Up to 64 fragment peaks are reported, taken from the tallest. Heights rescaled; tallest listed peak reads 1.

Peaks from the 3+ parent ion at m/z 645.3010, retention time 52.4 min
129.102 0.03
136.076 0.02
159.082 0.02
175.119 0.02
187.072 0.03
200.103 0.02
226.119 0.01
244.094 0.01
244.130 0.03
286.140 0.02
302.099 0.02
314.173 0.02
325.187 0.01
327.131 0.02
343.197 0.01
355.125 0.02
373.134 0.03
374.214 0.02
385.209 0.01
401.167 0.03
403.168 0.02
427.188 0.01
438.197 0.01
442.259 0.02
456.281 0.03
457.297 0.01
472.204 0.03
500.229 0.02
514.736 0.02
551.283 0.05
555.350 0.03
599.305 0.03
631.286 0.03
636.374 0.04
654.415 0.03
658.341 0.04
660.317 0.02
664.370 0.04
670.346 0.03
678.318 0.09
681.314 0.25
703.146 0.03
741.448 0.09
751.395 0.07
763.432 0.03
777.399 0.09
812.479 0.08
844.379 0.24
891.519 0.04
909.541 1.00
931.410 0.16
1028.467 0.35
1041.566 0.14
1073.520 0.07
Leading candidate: KFSWEVEPSYC(cam)FQAR
ID confidence: almost certain
Chemical formula: C89H124N22O25S
Backbone bonds with an ion: 8 of 14
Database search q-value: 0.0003
Residues the ladder does not order: K1-E5, C11-F12, Q13-A14
Matched peaks: 136.08 is imm Y, 175.12 is y1, 374.21 is y3, 514.74 is y8 2+, 660.32 is b5-H2O, 678.32 is b5, 681.31 is y5, 777.40 is b6, 844.38 is y6, 931.41 is y7, 1028.47 is y8

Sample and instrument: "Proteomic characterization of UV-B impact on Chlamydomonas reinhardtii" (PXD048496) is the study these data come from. Sample from Chlamydomonas reinhardtii. Conditions of this sample: material: cells, membrane-enriched pellet; treatment: control (UV-B blocked); time: 16 h; medium: High Salt Medium. Proteolytic enzyme: trypsin. The instrument was Q Exactive HF.